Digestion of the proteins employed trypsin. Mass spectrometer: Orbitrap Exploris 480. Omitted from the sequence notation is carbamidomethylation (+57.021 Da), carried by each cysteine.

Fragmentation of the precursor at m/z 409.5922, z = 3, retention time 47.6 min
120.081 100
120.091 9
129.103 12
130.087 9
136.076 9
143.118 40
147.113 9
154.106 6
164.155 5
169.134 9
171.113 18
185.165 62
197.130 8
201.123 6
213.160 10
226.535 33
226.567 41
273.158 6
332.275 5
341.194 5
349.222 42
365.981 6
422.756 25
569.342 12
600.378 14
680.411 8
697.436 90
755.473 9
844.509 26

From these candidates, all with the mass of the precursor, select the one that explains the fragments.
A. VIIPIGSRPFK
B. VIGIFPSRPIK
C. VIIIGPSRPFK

Chosen: B (VIGIFPSRPIK). Compare the matched b and y ions: 2 for A, 7 for B and 2 for C.

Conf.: 0.99
Peak assignments:
* 147.11 = y1 +K
* 600.38 = y5
* 697.44 = y6 +P
* 349.22 = y6^2
* 844.51 = y7 +F
* 422.76 = y7^2
* 213.16 = b2 +VI
* 129.10 = y1-H2O
* 130.09 = y1-NH3
* 680.41 = y6-NH3
* 185.17 = a2
* 143.12 = int(IG-CO)
* 171.11 = int(IG)
* 341.19 = int(PSR)
* 120.08 = imm. F